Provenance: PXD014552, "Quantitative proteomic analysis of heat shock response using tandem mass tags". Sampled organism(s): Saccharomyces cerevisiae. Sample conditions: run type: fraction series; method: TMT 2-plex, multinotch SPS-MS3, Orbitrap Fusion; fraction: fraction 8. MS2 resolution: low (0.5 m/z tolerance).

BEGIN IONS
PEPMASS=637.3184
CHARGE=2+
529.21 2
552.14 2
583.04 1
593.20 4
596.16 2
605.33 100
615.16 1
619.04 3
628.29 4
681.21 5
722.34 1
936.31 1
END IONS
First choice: unknown